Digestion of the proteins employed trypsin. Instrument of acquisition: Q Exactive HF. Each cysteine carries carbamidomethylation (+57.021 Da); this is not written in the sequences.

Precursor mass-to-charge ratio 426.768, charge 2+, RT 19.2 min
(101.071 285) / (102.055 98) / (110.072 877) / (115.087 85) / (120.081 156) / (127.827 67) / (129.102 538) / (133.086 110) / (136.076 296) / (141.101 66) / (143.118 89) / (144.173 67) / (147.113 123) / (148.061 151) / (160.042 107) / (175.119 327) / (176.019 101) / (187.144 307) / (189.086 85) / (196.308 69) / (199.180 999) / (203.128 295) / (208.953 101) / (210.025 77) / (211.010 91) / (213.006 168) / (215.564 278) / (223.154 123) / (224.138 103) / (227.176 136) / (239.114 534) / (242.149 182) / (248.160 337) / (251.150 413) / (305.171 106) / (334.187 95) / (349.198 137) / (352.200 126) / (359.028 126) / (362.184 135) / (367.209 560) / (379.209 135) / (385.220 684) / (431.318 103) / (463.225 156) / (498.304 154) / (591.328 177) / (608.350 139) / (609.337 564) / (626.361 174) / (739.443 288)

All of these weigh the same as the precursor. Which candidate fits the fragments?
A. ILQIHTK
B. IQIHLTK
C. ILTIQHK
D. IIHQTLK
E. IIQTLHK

A fits best.

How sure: 99%
Labelled peaks:
mz,ion
147.113,y1
248.160,y2
385.220,y3
498.304,y4
626.361,y5
739.443,y6
227.176,b2
129.102,y1-H2O
367.209,y3-H2O
608.350,y5-H2O
609.337,y5-NH3
305.171,y5-NH3²⁺
199.180,a2
223.154,int(IH-CO)
239.114,int(HT)
242.149,int(LQ)
251.150,int(IH)
334.187,int(IHT-H2O)
352.200,int(IHT)
379.209,int(QIH)
101.071,immonium Q
110.072,immonium H